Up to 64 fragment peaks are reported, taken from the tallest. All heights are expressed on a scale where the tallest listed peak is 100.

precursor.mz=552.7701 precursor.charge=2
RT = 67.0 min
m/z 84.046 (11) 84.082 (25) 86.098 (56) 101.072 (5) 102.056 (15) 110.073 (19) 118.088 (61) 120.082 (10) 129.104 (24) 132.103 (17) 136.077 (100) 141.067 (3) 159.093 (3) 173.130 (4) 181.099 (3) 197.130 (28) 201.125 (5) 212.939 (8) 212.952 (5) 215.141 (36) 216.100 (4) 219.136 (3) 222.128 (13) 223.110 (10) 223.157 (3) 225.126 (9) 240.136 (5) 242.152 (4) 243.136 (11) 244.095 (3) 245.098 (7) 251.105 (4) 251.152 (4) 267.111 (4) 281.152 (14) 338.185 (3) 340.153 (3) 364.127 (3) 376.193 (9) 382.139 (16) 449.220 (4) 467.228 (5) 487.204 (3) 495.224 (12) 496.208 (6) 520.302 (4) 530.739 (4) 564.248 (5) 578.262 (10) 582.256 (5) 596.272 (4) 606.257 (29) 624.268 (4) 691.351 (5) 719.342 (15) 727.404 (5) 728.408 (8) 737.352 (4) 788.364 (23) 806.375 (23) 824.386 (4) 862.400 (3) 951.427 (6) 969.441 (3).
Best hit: ELDEHISYV
Posterior probability: 99%
Intensity explained: 66% | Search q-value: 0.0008 | Source protein: Exocyst complex component 5 (EXOC5, O00471) | Protein positions: 98-106 | Species: Homo sapiens | Neutral mass: 1103.526 Da
Peaks accounted for: y1 at 118.088; y2 at 281.152; y7 at 862.400; b2 at 243.136; b4 at 487.204; b5 at 624.268; b6 at 737.352; b7 at 824.386; b2-18 at 225.126; b3-18 at 340.153; b5-18 at 606.257; b6-18 at 719.342; b7-18 at 806.375; b8-18 at 969.441; a1 at 102.056; a2 at 215.141; a5 at 596.272; internal-IS-28 at 173.130; internal-IS at 201.125; internal-SY-28 at 223.110; internal-HI-28 at 223.157; internal-SY at 251.105; internal-HI at 251.152; internal-EH at 267.111; internal-HIS at 338.185; internal-DEH-18 at 364.127; internal-DEH at 382.139; internal-EHIS at 467.228; internal-LDEH at 495.224; imm E-18 at 84.046; imm L/I at 86.098; imm H at 110.073; imm Y at 136.077

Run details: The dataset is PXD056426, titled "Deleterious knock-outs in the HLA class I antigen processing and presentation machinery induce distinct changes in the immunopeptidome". Taxon: Homo sapiens. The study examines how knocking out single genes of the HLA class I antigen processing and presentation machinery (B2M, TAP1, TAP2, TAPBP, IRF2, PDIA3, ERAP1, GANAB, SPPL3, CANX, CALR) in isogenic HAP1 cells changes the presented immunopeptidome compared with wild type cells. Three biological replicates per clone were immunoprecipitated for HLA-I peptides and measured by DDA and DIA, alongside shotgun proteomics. Recorded for this sample: strain: HAP1; material: cultured cells; extract: HLA class I immunopeptides (W6/32 immunoprecipitation). The analysis was done without digesting the sample with a protease. Acquisition details: instrument Q Exactive HF, fragmentation HCD.